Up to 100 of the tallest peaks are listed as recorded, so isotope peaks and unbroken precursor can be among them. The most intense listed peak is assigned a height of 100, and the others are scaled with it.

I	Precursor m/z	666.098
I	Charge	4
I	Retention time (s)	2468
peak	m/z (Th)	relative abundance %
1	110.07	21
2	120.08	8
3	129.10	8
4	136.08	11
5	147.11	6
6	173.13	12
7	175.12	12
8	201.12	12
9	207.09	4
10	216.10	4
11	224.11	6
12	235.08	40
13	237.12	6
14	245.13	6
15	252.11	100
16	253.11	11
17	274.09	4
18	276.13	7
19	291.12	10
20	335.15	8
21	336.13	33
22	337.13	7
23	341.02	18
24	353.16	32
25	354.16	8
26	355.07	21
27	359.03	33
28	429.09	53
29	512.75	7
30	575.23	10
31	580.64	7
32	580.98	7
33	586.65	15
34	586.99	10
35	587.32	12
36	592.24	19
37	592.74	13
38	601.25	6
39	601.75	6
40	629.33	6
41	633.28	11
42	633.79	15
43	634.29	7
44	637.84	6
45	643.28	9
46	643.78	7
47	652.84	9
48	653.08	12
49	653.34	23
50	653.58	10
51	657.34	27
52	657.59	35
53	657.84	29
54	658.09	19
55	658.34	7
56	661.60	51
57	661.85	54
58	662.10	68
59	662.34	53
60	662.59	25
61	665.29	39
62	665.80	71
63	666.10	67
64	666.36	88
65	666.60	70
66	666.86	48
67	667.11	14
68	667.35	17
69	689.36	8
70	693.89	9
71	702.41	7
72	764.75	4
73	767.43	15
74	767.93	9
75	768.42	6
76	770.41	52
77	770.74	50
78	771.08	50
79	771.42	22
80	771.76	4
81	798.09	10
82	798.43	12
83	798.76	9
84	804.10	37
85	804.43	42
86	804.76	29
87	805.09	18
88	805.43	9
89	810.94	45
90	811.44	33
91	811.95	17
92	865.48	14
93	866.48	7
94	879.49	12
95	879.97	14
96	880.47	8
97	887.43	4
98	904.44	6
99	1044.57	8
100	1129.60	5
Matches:
1. NHTPFLGHHSFSVRPGTEATISIR (confidence 99%)
Chemical formula: C118H181N37O34; Bond coverage: 8 of 23; Source protein: Epithelial sodium channel subunit delta (SCNN1D, P51172); Protein's organism: Homo sapiens; Precursor neutral mass: 2660.363 Da; Stretches of unproven order: N1-H2, P4-H8, S12-R14, P15-I23
Explained peaks: imm(H) (110.07) | imm(F) (120.08) | int IS-CO (173.13) | y1 (175.12) | int IS (201.12) | a2 (224.11) | b2-NH3 (235.08) | int PF (245.13) | b2 (252.11) | b2 M+1 (253.11) | b3-H2O (335.15) | b3-NH3 (336.13) | b3-NH3 M+1 (337.13) | b3 (353.16) | b3 M+1 (354.16) | b9-NH3++ (512.75) | y16+++ (586.65) | y16+++ M+1 (586.99) | y16+++ M+2 (587.32) | precursor-H2O++++ (661.60) | precursor-NH3++++ (661.85) | precursor-NH3++++ M+1 (662.10) | precursor-NH3++++ M+2 (662.34) | precursor-NH3++++ M+3 (662.59) | precursor++++ (666.10) | precursor++++ M+1 (666.36) | y13++ (693.89) | y14++ (767.43) | y14++ M+1 (767.93) | y21+++ (770.41) | y21+++ M+1 (770.74) | y21+++ M+2 (771.08) | y21+++ M+3 (771.42) | y22+++ (804.10) | y22+++ M+1 (804.43) | y22+++ M+2 (804.76) | y22+++ M+3 (805.09) | y15++ (810.94) | y15++ M+1 (811.44) | y15++ M+2 (811.95) | b8-NH3 (887.43) | b8 (904.44) | y10 (1044.57)

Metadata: The sample material stems from Homo sapiens. The enzyme used for digestion was trypsin. Which fragmentation method? HCD.